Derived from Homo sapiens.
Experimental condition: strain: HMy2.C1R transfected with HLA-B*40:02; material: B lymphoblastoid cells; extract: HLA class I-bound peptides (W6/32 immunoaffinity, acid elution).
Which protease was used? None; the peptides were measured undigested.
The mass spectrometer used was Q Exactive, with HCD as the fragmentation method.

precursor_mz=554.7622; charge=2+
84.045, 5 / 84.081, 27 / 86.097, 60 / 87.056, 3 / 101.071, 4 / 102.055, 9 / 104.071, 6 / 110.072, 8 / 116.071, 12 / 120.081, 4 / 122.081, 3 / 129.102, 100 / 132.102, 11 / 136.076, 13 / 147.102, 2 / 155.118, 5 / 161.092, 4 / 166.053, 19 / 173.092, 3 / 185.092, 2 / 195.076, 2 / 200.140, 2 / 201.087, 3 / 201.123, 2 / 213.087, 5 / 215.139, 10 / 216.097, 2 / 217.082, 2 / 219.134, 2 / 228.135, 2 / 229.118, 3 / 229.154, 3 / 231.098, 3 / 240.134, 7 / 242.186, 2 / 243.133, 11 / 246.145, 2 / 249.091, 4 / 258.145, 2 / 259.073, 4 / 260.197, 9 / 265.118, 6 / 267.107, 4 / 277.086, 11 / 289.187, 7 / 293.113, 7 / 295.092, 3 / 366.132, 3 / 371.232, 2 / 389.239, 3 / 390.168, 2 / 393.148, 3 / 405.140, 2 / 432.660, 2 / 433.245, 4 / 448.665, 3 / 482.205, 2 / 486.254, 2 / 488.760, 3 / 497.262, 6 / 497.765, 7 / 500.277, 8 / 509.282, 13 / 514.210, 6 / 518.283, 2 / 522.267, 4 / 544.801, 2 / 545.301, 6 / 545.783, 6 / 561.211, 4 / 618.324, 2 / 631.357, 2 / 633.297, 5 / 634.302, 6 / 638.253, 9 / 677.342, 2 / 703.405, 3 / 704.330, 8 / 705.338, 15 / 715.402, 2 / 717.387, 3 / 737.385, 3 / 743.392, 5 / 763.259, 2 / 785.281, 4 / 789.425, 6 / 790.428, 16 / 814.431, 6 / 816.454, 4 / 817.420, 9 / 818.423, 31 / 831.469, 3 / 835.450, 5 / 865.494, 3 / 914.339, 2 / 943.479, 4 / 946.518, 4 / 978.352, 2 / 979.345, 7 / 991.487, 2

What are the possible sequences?
KEDLSGIAEM(ox)
Reliability: 0.99

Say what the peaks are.
86.097 → imm(L/I)
84.081 → imm(K-NH3)
166.053 → y1
277.086 → y2-H2O
102.055 → imm(E)
240.134 → b2-H2O
814.431 → b8
84.045 → imm(E-H2O)
743.392 → b7
943.479 → b9
231.098 → y2-CH4SO
366.132 → y3
295.092 → y2
715.402 → a7
258.145 → b2
486.254 → b4

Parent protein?
Proliferation marker protein Ki-67 (MKI67, P46013), residues 749 to 758.